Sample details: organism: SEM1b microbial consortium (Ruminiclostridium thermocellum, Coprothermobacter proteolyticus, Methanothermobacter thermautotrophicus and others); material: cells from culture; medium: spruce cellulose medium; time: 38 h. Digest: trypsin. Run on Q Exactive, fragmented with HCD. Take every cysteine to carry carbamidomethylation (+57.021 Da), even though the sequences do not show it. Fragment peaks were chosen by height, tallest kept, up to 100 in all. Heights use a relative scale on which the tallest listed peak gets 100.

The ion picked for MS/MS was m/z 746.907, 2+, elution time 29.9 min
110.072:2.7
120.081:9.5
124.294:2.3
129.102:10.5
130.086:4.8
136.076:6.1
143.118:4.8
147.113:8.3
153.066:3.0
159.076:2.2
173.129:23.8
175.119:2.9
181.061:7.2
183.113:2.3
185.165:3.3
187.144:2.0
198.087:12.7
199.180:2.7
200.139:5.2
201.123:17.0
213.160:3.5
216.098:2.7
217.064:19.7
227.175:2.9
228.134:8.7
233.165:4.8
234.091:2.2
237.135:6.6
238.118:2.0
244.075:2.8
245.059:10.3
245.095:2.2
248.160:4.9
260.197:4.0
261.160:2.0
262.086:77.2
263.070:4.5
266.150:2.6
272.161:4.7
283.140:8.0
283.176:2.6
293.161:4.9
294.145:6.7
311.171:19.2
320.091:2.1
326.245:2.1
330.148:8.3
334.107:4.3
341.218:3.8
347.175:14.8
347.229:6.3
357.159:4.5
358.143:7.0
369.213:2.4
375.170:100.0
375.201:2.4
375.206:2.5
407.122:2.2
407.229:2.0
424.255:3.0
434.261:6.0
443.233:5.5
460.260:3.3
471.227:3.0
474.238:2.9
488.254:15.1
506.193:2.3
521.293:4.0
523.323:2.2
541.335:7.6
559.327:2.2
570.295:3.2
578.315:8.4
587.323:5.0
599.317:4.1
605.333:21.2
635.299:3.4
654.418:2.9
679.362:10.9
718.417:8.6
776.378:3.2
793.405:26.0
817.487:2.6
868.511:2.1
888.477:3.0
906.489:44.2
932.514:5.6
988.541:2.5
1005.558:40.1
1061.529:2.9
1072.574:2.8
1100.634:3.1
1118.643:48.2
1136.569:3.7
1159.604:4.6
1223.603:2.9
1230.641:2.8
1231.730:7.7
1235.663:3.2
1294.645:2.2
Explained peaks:
y1 +K: 147.113
y2 +L: 260.197
y3 +S: 347.229
y4 +S: 434.261
y5 +S: 521.293
y6 +G: 578.315
y7 +T: 679.362
y8 +N: 793.405
y9 +I: 906.489
y10 +V: 1005.558
y11 +L: 1118.643
y12 +I: 1231.730
b2 +M(ox)N: 262.086
b3 +I: 375.170
b4 +L: 488.254
b5 +V: 587.323
y1-H2O: 129.102
y1-NH3: 130.086
y8-NH3: 776.378
y9-H2O: 888.477
y11-H2O: 1100.634
b2-CH4SO: 198.087
b2-H2O: 244.075
b2-NH3: 245.059
b3-CH4SO: 311.171
b3-H2O: 357.159
b3-NH3: 358.143
b4-CH4SO: 424.255
b4-NH3: 471.227
b5-CH4SO: 523.323
b5-NH3: 570.295
a2: 234.091
a3: 347.175
a4: 460.260
a5: 559.327
TG internal: 159.076
SL-CO internal: 173.129
SL-H2O internal: 183.113
LV-CO internal: 185.165
IL-CO internal: 199.180
NI-CO internal: 200.139
SL internal: 201.123
LV internal: 213.160
NT internal: 216.098
IL internal: 227.175
NI internal: 228.134
ILV internal: 326.245
NIL internal: 341.218
Best hit: M(ox)NILVINTGSSSLK
P(correct): 99%
Chemical formula: C63H113N17O22S
Calculated monoisotopic mass: 1491.7967 Da
Share of listed intensity explained: 72%
Cleavages seen: 12 of 13
Protein match: Acetate kinase (ackA, O52594)
Residues: 1-14
Residues whose order the peaks leave open: M1-N2